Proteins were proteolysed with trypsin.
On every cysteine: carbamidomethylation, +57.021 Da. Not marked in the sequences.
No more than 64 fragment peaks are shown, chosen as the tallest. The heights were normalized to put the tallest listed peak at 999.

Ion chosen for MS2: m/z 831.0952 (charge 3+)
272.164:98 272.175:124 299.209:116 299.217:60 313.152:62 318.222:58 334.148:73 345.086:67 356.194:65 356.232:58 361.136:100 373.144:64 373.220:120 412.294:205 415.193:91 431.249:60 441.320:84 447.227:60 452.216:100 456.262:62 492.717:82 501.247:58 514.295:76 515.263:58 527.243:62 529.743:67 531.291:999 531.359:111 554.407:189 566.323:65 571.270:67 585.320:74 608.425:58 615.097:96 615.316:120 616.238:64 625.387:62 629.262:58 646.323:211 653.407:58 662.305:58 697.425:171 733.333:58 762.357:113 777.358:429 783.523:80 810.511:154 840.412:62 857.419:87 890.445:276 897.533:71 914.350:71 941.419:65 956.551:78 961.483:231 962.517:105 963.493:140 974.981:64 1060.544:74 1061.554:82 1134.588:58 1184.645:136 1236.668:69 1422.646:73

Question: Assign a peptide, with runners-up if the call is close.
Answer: GKIIGIDLGTTN[Deamidated]SCVAIMDGTTPR
Confidence in the match: almost certain, 98%

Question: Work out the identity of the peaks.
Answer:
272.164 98 internal-LGT
272.175 124 y2
299.209 116 b3
299.217 60 n/a
313.152 62 n/a
318.222 58 n/a
334.148 73 n/a
345.086 67 n/a
356.194 65 y3-17
356.232 58 n/a
361.136 100 n/a
373.144 64 n/a
373.220 120 y3
412.294 205 b4
415.193 91 n/a
431.249 60 n/a
441.320 84 n/a
447.227 60 n/a
452.216 100 n/a
456.262 62 y4-18
492.717 82 n/a
501.247 58 n/a
514.295 76 n/a
515.263 58 n/a
527.243 62 n/a
529.743 67 n/a
531.291 999 y5
531.359 111 n/a
554.407 189 n/a
566.323 65 n/a
571.270 67 n/a
585.320 74 n/a
608.425 58 n/a
615.097 96 n/a
615.316 120 n/a
616.238 64 n/a
625.387 62 n/a
629.262 58 n/a
646.323 211 y6
653.407 58 n/a
662.305 58 n/a
697.425 171 b7
733.333 58 n/a
762.357 113 y14^2+
777.358 429 y7
783.523 80 n/a
810.511 154 b8
840.412 62 n/a
857.419 87 n/a
890.445 276 y8
897.533 71 n/a
914.350 71 n/a
941.419 65 n/a
956.551 78 n/a
961.483 231 y9
962.517 105 n/a
963.493 140 n/a
974.981 64 n/a
1060.544 74 y10
1061.554 82 y10 M+1
1134.588 58 n/a
1184.645 136 b12
1236.668 69 n/a
1422.646 73 y13

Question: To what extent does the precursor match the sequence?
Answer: m/z (calc) = 831.0892; error = +7.2 ppm.